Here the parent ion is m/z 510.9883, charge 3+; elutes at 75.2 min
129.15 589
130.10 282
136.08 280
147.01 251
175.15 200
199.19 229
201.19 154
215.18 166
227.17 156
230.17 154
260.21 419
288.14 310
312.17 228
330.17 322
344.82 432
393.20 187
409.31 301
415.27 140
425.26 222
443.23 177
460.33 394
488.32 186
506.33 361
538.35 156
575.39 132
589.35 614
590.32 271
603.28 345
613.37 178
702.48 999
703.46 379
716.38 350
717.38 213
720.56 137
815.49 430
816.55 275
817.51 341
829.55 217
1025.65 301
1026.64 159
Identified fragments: y1 +K (147.01), y2 +I (260.21), y4 +SI (460.33), y5 +E (589.35), y6 +L (702.48), y7 +L (815.49), y9 +PL (1025.65), b2 +LT (215.18), b4 +KY (506.33), b5 +P (603.28), b6 +L (716.38), b7 +L (829.55), b7^2+ (415.27), y1-18 (129.15), y4-17 (443.23), b4-18 (488.32), a5 (575.39), Y immonium (136.08), y5 13C (590.32), y6 13C (703.46), b6 13C (717.38), y7 13C (816.55), y9 13C (1026.64)
Best hit: LTKYPLLLESIIK [99%]
Mods: none; Molecular formula: C74H127N15O19; Precursor error: -0.1 ppm; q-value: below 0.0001; Protein match: Rho guanine nucleotide exchange factor 11 (ARHGEF11, O15085); Observed mass: 1529.943 Da; Stretches of unproven order: L1-T2, K3-Y4, S10-I11

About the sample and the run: Species: Homo sapiens. The study asks whether the two splice isoforms of CDC42, the ubiquitous (CDC42u) and the brain isoform (CDC42b), bind different partners. GFP-tagged constitutively active forms of each isoform, and a GFP-only control, were expressed in HEK cells and pulled down with GFP-Trap beads. Co-precipitated proteins were identified by LC-MS/MS with 4 replicates per condition. Sample details: strain: HEK; material: cell lysate; extract: GFP-Trap immunoprecipitation, on-bead trypsin/LysC digest; time: 2 days after transfection. The proteins were cleaved with trypsin. Precursors were fragmented using HCD; instrument: Orbitrap Fusion. Fragment m/z values are accurate only to about 0.5.